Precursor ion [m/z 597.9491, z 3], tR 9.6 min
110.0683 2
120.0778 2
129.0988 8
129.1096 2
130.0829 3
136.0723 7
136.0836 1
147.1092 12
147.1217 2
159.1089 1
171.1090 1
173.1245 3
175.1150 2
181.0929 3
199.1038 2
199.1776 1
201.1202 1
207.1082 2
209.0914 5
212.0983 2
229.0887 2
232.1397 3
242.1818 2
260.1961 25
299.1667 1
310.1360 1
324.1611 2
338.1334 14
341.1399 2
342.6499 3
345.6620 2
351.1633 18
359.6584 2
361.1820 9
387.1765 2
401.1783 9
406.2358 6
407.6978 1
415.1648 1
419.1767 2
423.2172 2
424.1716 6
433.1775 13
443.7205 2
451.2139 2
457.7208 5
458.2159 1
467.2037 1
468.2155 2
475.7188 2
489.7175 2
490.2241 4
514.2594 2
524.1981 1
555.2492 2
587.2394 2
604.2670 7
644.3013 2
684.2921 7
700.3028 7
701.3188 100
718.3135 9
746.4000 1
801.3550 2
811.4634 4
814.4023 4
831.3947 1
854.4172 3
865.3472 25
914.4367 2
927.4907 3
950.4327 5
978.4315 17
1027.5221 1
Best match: SVHGSSYM(ox)LLPNEE(cam)R
Reliability: moderate, 65%
Other candidates: none of these [very low, 35%]
Neutral mass: 1790.825 Da
What each peak is: {"701.3188": "y5", "865.3472": "b8", "351.1633": "y5(2+)", "978.4315": "b9", "338.1334": "internal-SSY", "433.1775": "b8(2+)", "718.3135": "b7", "361.1820": "y2", "604.2670": "y4", "700.3028": "b7-18", "684.2921": "y5-17", "424.1716": "b8-18(2+)", "950.4327": "a9", "814.4023": "y6", "490.2241": "y3", "927.4907": "y7", "342.6499": "y5-17(2+)", "181.0929": "y2(2+)", "489.7175": "b9(2+)", "468.2155": "b5", "587.2394": "y4-17", "914.4367": "b9-64", "555.2492": "b6", "801.3550": "b8-64", "359.6584": "b7(2+)", "1027.5221": "b10-64"}

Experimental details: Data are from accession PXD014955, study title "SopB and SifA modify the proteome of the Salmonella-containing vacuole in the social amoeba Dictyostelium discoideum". The study covers Dictyostelium discoideum and Salmonella enterica subsp. enterica serovar Typhimurium str. 14028S. Sample details: fraction: gel slice 3. Cleavage enzyme: trypsin. Fragment spectra were generated by HCD and measured on Q Exactive.